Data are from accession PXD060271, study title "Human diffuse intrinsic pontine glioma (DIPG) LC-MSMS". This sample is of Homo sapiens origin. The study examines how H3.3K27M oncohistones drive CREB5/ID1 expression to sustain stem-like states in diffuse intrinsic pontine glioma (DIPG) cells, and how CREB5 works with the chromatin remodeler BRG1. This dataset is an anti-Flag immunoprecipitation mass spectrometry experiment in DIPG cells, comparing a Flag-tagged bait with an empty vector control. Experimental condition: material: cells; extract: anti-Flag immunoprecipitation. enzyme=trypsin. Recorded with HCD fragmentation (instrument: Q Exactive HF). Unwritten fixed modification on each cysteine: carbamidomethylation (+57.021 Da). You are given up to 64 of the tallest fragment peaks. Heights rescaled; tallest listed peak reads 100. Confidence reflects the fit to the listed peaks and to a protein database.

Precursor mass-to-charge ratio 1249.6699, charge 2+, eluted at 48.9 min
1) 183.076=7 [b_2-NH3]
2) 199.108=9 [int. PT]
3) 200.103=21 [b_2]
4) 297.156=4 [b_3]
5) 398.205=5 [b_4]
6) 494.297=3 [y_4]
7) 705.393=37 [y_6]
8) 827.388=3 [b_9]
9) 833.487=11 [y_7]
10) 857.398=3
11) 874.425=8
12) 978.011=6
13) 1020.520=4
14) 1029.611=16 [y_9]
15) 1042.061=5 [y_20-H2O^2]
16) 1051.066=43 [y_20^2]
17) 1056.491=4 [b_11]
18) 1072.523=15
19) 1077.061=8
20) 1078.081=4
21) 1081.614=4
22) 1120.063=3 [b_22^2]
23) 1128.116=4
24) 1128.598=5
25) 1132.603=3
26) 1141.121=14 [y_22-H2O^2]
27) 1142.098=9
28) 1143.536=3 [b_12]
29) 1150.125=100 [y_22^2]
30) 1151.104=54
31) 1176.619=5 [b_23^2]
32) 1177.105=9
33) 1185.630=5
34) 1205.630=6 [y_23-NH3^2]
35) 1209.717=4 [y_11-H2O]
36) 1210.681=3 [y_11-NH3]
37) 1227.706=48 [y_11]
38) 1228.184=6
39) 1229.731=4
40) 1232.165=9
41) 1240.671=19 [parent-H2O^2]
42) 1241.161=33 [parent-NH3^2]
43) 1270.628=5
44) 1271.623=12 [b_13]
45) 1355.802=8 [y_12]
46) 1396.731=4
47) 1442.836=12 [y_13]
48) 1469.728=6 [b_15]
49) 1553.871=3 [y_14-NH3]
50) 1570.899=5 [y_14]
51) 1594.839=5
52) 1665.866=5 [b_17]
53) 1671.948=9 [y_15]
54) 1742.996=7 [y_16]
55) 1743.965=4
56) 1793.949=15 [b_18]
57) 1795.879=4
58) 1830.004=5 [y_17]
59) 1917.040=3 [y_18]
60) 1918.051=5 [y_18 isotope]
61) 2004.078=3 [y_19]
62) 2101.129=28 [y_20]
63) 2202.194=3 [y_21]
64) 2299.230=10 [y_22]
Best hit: AQPTPSSSATQSKPTPVKPNYALK
Confidence in the match: 0.99
Close rivals: -
Formula: C110H180N30O36
Precursor mass error: +3.0 ppm
Matched intensity: 75%
Cleavages seen: 18 of 23
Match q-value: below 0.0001
Protein: WD repeat-containing protein 5 (WDR5, P61964)
Residues: 15-38
Species: Homo sapiens
Order not fixed by the main ion series: A1-Q2, P14-T15, P16-V17, P19-N20, Y21-A22